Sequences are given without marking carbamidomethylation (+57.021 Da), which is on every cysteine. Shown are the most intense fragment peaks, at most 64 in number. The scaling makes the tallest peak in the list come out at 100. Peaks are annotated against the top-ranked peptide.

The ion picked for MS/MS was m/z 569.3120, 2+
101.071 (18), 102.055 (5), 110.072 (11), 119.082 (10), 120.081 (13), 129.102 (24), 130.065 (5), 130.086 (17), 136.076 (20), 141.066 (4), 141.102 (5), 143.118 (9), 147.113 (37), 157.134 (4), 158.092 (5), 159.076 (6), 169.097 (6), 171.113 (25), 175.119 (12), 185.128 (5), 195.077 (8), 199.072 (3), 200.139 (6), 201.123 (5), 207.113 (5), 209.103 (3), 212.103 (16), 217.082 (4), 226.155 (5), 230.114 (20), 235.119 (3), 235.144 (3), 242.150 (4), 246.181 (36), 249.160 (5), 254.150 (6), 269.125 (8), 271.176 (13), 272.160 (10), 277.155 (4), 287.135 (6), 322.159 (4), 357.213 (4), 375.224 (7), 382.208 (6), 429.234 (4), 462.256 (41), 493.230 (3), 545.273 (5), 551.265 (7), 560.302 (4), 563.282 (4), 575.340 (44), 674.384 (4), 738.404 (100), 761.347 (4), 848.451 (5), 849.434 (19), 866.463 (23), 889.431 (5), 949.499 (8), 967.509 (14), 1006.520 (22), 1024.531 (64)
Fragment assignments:
147.113 → y1 +K
246.181 → y2 +V
375.224 → y3 +E
462.256 → y4 +S
575.340 → y5 +L
738.404 → y6 +Y
866.463 → y7 +Q
967.509 → y8 +T
1024.531 → y9 +G
171.113 → b2 +LG
272.160 → b3 +T
563.282 → b5 +QY
129.102 → y1-H2O
130.086 → y1-NH3
357.213 → y3-H2O
848.451 → y7-H2O
849.434 → y7-NH3
949.499 → y8-H2O
1006.520 → y9-H2O
254.150 → b3-H2O
382.208 → b4-H2O
545.273 → b5-H2O
143.118 → a2
560.302 → precursor-H2O++
141.066 → internal GT-H2O
159.076 → internal GT
199.072 → internal SE-H2O
201.123 → internal LS
212.103 → internal TQ-H2O
217.082 → internal SE
230.114 → internal TQ
249.160 → internal YL-CO
269.125 → internal GTQ-H2O
277.155 → internal YL
287.135 → internal GTQ
429.234 → internal LSEV
493.230 → internal YLSE
101.071 → Imm-Q
102.055 → Imm-E
136.076 → Imm-Y
Candidates: {"LGTQYLSEVK": "firm, 99%"}
Modifications: none
Chemical formula: C51H84N12O17
Error: +1.5 ppm
Bonds covered: 9 of 9
Measured neutral mass: 1136.609 Da
Residues whose order the peaks leave open: none

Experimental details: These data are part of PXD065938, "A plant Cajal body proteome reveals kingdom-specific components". The sample derives from Nicotiana benthamiana. Recorded for this sample: material: leaf; extract: streptavidin-enriched biotinylated proteins; treatment: biotin labelling; method: Q Exactive HF, top7; pooled peak list. Protein cleavage by trypsin. Fragment peaks have been charge-reduced to 1+ wherever their charge could be determined.